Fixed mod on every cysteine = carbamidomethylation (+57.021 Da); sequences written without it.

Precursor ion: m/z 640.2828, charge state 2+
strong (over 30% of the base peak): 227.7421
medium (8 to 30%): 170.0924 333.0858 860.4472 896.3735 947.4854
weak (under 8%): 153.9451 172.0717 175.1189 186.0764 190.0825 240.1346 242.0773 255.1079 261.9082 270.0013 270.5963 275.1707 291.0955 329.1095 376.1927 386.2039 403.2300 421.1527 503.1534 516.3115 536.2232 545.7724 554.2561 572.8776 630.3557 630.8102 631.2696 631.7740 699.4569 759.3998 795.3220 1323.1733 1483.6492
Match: DGCSTENLQQK
P(correct): 0.99
Modifications: only the fixed ones
Cleavages seen: 8 of 10
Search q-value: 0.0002
Precursor neutral mass: 1278.551 Da
Fragment annotation: y2 +QK = 275.1707, y3 +Q = 403.2300, y4 +L = 516.3115, y5 +N = 630.3557, y6 +E = 759.3998, y7 +T = 860.4472, y8 +S = 947.4854, y9++ +C = 554.2561, b3 +DGC = 333.0858, y3-NH3 = 386.2039, b5-H2O = 503.1534, precursor-H2O++ = 631.2696, precursor-NH3++ = 631.7740

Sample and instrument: Digestion protease: trypsin. Fragmentation technique: HCD.